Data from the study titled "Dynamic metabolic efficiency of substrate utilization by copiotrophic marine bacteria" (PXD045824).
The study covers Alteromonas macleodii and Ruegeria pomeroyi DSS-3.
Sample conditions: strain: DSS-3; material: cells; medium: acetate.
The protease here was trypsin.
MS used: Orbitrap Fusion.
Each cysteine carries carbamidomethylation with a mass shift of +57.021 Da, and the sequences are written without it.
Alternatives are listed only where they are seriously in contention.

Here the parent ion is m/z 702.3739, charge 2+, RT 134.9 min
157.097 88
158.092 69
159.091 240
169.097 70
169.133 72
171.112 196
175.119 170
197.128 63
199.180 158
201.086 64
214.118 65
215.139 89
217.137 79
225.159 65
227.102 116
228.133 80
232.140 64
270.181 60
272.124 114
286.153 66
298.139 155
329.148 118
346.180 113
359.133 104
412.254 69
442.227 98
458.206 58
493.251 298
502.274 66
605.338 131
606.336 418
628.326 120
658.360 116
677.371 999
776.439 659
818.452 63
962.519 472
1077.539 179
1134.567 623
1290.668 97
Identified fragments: y6 (677.371) | y7 (776.439) | y10 (1134.567) | y8 (962.519) | y5 (606.336) | y4 (493.251) | immonium W (159.091) | b2 (171.112) | y9 (1077.539) | y1 (175.119) | int VGD (272.124) | y3 (346.180) | int GDW (359.133) | b5 (442.227) | y12 (1290.668) | int GV (157.097) | y1-NH3 (158.092) | int WV (286.153) | int GVG (214.118) | y2 (232.140) | b3 (270.181)
Suggested sequence: LGVGDWVALFNGR (almost certain)
Modifications: none
Calculated monoisotopic mass: 1402.7357 Da
Precursor error: -1.8 ppm
Intensity explained: 75%
Cleavages seen: 12 of 12
Source protein: Ribosomal RNA small subunit methyltransferase E (SPO3629, Q5LMD5)
Protein positions: 35-47
Taxon: Ruegeria pomeroyi
Precursor neutral mass: 1402.733 Da